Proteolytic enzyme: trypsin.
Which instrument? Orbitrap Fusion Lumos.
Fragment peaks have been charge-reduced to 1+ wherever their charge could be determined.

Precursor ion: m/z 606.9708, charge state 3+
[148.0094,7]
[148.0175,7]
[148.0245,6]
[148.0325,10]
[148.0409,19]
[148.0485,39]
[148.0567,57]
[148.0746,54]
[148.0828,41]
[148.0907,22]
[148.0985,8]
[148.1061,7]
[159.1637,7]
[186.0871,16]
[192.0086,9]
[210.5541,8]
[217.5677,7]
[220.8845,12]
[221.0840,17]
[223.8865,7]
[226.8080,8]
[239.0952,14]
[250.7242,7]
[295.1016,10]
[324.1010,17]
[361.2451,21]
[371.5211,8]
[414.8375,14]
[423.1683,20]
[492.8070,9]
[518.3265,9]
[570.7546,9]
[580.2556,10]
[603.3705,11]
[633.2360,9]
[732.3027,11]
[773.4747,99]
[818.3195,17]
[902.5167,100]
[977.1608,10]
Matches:
  ANPDMAAM(ox)VEGIELTLK 0.60
  ANPDM(ox)AAMVEGIELTLK 0.30
Precursor neutral mass: 1817.891 Da
Fragment assignments (top candidate):
  361.2451 y3
  603.3705 y5
  773.4747 y7
  902.5167 y8
  186.0871 b2
  818.3195 b8
  633.2360 internal PDMAAM(ox)